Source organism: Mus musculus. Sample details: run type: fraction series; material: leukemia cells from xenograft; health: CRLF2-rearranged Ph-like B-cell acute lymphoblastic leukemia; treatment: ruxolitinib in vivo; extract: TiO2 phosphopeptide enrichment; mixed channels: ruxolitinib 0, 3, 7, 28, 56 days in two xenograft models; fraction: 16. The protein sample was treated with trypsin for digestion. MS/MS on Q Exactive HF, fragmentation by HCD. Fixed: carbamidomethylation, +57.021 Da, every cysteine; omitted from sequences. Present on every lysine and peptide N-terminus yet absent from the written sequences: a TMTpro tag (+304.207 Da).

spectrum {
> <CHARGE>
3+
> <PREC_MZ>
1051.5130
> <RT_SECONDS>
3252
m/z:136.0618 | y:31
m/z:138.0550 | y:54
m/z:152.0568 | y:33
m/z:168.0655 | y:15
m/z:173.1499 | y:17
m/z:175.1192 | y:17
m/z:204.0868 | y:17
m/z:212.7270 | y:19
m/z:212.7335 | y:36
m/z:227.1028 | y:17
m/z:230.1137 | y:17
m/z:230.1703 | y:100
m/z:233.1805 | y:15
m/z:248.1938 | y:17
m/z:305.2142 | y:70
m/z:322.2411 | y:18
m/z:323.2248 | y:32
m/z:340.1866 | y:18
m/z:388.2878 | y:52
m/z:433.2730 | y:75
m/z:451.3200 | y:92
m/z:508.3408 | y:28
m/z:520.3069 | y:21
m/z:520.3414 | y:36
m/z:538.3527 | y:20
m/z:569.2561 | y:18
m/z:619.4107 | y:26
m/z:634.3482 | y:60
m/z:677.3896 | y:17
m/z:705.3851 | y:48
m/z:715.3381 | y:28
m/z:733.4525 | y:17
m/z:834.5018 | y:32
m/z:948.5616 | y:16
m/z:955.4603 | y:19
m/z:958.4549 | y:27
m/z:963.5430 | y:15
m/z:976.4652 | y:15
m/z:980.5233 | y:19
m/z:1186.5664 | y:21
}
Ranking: {"QSNASS[Phospho]DVEVEEKETNVS[Phospho]K": 0.70, "QSNAS[Phospho]SDVEVEEKETNVS[Phospho]K": 0.30}
The fragments leave the site open.
From protein: PC4 and SFRS1-interacting protein (Psip1, Q99JF8); Taxon: Mus musculus; Measured neutral mass: 3151.517 Da
Fragment annotation under the best match: y(1)+ (451.32); b(1)+ (433.27); whole tag (305.21); b(3)+ (634.35); b(4)+ (705.39); y(2)-H3PO4+ (520.34); y(5)-H3PO4+ (834.50); y(3)-H3PO4+ (619.41); b(2)+ (520.31); y(4)-H3PO4+ (733.45); a(4)+ (677.39); b(7)-H3PO4+ (976.47); y(6)-H3PO4+ (963.54)